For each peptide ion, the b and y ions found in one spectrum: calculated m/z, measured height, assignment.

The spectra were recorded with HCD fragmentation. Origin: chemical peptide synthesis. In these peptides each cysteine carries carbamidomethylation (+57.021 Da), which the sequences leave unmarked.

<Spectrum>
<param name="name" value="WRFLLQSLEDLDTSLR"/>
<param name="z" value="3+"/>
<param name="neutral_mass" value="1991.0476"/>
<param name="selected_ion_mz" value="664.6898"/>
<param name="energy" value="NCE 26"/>
<mz>948.463 819.421 591.310 931.515 704.394 716.424 476.283 844.483 1148.579 644.838 1044.599 466.261 603.340 1061.547 375.235 422.745 522.803 1288.668 587.324 1173.641 175.119 531.277 288.203 343.188 352.701 474.735 701.380 758.893 358.716 574.793 903.491</mz>
<intensity>100.0 81.0 71.0 40.0 34.0 31.0 30.0 29.0 23.0 18.0 18.0 16.0 14.0 13.0 11.0 10.0 8.0 7.0 6.0 5.0 4.0 4.0 3.0 3.0 3.0 3.0 2.0 2.0 1.0 1.0 1.0</intensity>
<annotation>"y8" "y7" "y5" "b7" "y6" "b5" "y4" "b6" "y10" "b10^2+" "b8" "b7^2+" "b4" "y9" "y3" "b6^2+" "b8^2+" "b10" "b9^2+" "b9" "y1" "y9^2+" "y2" "b2" "y6^2+" "y8^2+" "b11^2+" "b12^2+" "b5^2+" "y10^2+" "y15^2+"</annotation>
</Spectrum>

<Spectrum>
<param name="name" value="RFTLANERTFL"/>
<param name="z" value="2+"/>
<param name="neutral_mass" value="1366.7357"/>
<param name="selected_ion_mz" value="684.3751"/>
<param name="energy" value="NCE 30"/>
<mz>494.770 832.431 1211.642 536.319 132.102 545.294 618.828 1064.573 279.170 850.442 589.346 963.526 703.389 518.309 405.224 665.362 304.177</mz>
<intensity>100.0 79.4 75.0 60.3 45.6 45.6 41.2 41.2 38.2 33.8 26.5 23.5 22.1 17.7 13.2 13.2 10.3</intensity>
<annotation>"b8^2+" "b7" "y10" "y4" "y1" "b9^2+" "b10^2+" "y9" "y2" "y7" "b5" "y8" "b6" "b4" "b3" "y5" "b2"</annotation>
</Spectrum>

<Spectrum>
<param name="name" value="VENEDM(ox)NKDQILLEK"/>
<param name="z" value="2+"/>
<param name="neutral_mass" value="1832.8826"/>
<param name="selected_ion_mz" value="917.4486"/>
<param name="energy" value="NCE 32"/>
<mz>389.239 276.155 502.324 147.113 229.118 858.493 1219.490 803.393 343.161 610.248 743.466 1100.631 986.588 1332.574 1091.431 615.408 587.231 666.790 681.850 867.914 472.204 546.219 1445.658 746.372 976.404 723.332 734.266 848.309</mz>
<intensity>100.0 92.0 78.0 65.0 54.0 35.0 34.0 30.0 27.0 27.0 23.0 22.0 19.0 19.0 17.0 16.0 14.0 14.0 14.0 14.0 12.0 11.0 11.0 8.0 8.0 6.0 6.0 5.0</intensity>
<annotation>"y3" "y2" "y4" "y1" "b2" "y7" "b10" "y13^2+" "b3" "b10^2+" "y6" "y9" "y8" "b11" "b9" "y5" "b5" "b11^2+" "y11^2+" "y14^2+" "b4" "b9^2+" "b12" "y12^2+" "b8" "b12^2+" "b6" "b7"</annotation>
</Spectrum>

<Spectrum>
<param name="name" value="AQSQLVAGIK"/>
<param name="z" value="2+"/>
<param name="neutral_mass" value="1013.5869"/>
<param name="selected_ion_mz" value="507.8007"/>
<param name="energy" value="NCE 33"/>
<mz>815.499 200.103 388.255 600.408 487.324 728.466 317.218 147.113 287.135 260.197 472.282</mz>
<intensity>100.0 44.0 22.0 19.0 17.0 13.0 12.0 10.0 5.0 2.0 1.0</intensity>
<annotation>"y8" "b2" "y4" "y6" "y5" "y7" "y3" "y1" "b3" "y2" "y9^2+"</annotation>
</Spectrum>

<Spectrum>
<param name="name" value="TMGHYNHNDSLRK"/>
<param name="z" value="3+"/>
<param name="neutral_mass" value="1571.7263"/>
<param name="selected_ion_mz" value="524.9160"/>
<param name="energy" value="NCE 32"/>
<mz>670.826 573.786 732.400 618.357 503.330 642.316 736.347 233.095 983.502 1146.565 435.233 869.459 421.174 366.704 478.196 704.282 147.113 303.214 492.254 535.709 590.239</mz>
<intensity>100.0 28.0 28.0 25.0 21.0 19.0 17.0 13.0 13.0 11.0 9.0 8.0 6.0 5.0 5.0 5.0 4.0 3.0 3.0 3.0 3.0</intensity>
<annotation>"y11^2+" "y9^2+" "y6" "y5" "y4" "y10^2+" "y12^2+" "b2" "y8" "y9" "y7^2+" "y7" "b7^2+" "y6^2+" "b8^2+" "b6" "y1" "y2" "y8^2+" "b9^2+" "b5"</annotation>
</Spectrum>

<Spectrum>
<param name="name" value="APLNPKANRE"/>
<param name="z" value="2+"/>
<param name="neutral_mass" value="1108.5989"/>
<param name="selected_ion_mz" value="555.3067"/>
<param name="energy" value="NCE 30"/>
<mz>714.389 519.788 828.432 396.224 414.720 941.516 169.097 357.698 282.181 471.262 489.242 617.337 481.780 418.204 309.172</mz>
<intensity>100.0 78.0 40.0 37.0 31.0 28.0 26.0 16.0 14.0 14.0 11.0 8.0 6.0 4.0 3.0</intensity>
<annotation>"y6" "y9^2+" "y7" "b4" "y7^2+" "y8" "b2" "y6^2+" "b3" "y8^2+" "y4" "y5" "b9^2+" "y3" "y5^2+"</annotation>
</Spectrum>